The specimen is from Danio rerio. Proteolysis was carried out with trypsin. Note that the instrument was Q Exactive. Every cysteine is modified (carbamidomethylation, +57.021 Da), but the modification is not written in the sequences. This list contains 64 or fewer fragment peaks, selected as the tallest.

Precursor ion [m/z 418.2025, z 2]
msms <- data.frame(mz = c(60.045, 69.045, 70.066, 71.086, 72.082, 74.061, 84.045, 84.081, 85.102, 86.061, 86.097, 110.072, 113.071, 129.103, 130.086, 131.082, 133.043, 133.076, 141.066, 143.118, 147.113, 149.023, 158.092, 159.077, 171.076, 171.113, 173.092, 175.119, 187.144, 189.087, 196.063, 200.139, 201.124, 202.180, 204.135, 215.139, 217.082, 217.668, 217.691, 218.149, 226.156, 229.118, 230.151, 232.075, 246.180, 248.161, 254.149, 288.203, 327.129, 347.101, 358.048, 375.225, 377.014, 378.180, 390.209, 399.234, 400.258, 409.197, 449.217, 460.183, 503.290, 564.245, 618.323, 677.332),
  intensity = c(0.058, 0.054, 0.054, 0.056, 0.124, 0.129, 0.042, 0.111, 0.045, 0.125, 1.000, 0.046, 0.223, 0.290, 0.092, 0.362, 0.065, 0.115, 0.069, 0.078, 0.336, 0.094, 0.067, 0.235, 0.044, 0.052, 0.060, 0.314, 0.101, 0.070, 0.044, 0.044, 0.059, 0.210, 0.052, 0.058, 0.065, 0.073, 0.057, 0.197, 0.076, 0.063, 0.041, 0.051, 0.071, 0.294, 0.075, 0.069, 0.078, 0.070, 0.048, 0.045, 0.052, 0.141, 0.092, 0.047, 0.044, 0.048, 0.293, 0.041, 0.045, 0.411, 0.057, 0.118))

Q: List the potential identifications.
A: GTLDACAK, 0.99

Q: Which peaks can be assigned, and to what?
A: imm T = 74.061, imm K-NH3 = 84.081, imm L/I = 86.097, y1-H2O = 129.103, y1-NH3 = 130.086, a2 = 131.082, imm C(cam) = 133.043, b2-H2O = 141.066, y1 = 147.113, b2 = 159.077, internal TL-CO = 187.144, y2-H2O = 200.139, y2-NH3 = 201.124, internal TL = 215.139, y2 = 218.149, internal LD = 229.118, internal AC = 232.075, b3-H2O = 254.149, internal DAC = 347.101, y3 = 378.180, parent-H2O(2+) = 409.197, y4 = 449.217, internal LDAC = 460.183, y5 = 564.245, y6 = 677.332

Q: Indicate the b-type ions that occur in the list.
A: b2.

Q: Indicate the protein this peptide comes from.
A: Insulin-like growth factor 2 mRNA-binding protein 3 (igf2bp3, Q9PW80), residues 330 to 337.

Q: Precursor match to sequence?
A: The m/z should be 418.2026 in theory, so the error is -0.1 ppm.

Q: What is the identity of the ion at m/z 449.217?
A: That's y4 at m/z 449.217, in other words the last 4 residues (ACAK), charge 1+.